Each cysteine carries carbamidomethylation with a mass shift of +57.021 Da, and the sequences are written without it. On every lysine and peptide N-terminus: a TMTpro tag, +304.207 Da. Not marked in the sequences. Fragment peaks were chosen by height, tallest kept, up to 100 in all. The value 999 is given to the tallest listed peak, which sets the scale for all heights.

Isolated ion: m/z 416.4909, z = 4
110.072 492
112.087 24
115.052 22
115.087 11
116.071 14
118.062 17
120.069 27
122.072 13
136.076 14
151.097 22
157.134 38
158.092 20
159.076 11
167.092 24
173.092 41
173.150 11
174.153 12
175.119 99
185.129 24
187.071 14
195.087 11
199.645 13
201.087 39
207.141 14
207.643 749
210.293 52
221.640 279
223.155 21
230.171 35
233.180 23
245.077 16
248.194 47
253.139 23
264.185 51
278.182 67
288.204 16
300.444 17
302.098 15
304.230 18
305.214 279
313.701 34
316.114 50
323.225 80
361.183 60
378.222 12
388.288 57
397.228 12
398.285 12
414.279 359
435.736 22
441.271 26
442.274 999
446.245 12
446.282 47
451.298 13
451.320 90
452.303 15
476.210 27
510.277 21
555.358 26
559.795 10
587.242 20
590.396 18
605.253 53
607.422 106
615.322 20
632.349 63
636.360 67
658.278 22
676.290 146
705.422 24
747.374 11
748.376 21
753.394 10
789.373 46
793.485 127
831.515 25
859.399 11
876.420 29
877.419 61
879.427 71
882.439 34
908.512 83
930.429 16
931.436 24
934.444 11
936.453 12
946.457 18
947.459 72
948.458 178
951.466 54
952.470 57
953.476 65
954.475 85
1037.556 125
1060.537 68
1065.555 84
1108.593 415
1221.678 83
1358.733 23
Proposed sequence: HIAEDADRK
Conf.: very strong, 99%
Lower-ranked matches: none found
Modifications: only the fixed ones | Formula: C59[13C]14H121N17[15N]4O22 | Calculated monoisotopic mass: 1661.9346 Da | Precursor error: -0.1 ppm | Intensity explained: 55% | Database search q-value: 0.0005 | Source protein: Tropomyosin alpha-1 chain (TPM1, P09493) | Protein's organism: Homo sapiens | Residues whose order the peaks leave open: A6-D7
Assignments: 442.274 [b1] | 110.072 [immonium H] | 1108.593 [y7] | 414.279 [a1] | 221.640 [b1^2] | 305.214 [whole tag] | 793.485 [y4] | 1037.556 [y6] | 607.422 [y2] | 451.320 [y1] | 908.512 [y5] | 1221.678 [y8] | 278.182 [b2^2] | 316.114 [internal AED] | 173.092 [internal AE-CO] | 201.087 [internal AE] | 157.134 [internal IA-CO] | 313.701 [b3^2] | 555.358 [b2] | 185.129 [internal IA] | 112.087 [immonium R-NH3] | 705.422 [y3-NH3] | 435.736 [b5^2] | 510.277 [y6-H2O^2] | 590.396 [y2-NH3] | 245.077 [internal ED] | 302.098 [internal DAD] | 187.071 [internal DA] | 378.222 [b4^2] | 446.245 [y5-NH3^2] | 159.076 [internal DA-CO]

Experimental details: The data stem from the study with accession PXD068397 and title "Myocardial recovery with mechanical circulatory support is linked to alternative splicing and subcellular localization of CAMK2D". Organism of origin: Homo sapiens. The study seeks molecular signatures of myocardial recovery (reverse remodeling) after left ventricular assist device support in heart failure. Paired pre- and post-LVAD myocardial samples from responders and non-responders, plus non-failing control hearts, were profiled by RNA-seq and TMT proteomics and phosphoproteomics, with follow-up in rodent cardiomyocytes and engineered heart tissues. Peptides were produced with trypsin as the protease. Spectra were acquired on Q Exactive HF-X. The software merged each recognised isotope cluster into one peak at charge 1.